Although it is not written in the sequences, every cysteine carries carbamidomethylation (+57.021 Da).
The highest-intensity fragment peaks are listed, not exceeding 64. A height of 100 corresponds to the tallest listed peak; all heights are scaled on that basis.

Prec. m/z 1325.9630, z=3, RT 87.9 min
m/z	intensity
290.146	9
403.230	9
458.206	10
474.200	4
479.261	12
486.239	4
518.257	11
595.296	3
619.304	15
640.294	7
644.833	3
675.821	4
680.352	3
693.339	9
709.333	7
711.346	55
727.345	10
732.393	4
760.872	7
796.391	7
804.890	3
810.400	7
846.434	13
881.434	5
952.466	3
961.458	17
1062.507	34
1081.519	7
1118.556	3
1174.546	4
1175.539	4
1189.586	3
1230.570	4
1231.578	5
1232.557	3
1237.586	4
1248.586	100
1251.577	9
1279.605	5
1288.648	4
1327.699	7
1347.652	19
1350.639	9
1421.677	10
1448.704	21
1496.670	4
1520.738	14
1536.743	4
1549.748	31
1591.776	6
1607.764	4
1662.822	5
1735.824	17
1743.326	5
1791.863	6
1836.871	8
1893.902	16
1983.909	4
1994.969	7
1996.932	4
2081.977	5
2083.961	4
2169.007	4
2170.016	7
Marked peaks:
y2	290.15
y3	403.23
y4	518.26
y5	619.30
y6	732.39
y7	846.43
y8	961.46
y9	1062.51
y10	1248.59
y11	1347.65
y12	1448.70
y13	1549.75
b4	458.21
b7	711.35
b13	1279.61
b14	1350.64
b15	1421.68
b16	1520.74
b17	1591.78
b18	1662.82
b19	1791.86
y10-H2O	1230.57
b7-H2O	693.34
PQPGV internal	479.26
y10-H2O isotope	1231.58
Best candidate: MTPQPGVPAEEAAAAVAAESSTGTW(ox)TTVWTDNLTDLDR (confident, 98%)
Mods: oxidation on W25; Elemental formula: C170H263N45O63S; Monoisotopic mass: 3974.8480 Da; Intensity explained: 67%; Cleavages seen: 21 of 37; Protein match: Ribulose bisphosphate carboxylase large chain (cbbL, P54205); Protein positions: 37-74; Protein's organism: Synechocystis sp.; Observed mass: 3974.867 Da

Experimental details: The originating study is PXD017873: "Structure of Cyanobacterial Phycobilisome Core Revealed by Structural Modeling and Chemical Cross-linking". Species: Synechocystis sp. PCC 6803 substr. GT-S. Sample details: treatment: BS3 chemical cross-linking. Enzyme used for proteolysis: trypsin. The peptides were measured on Q Exactive HF.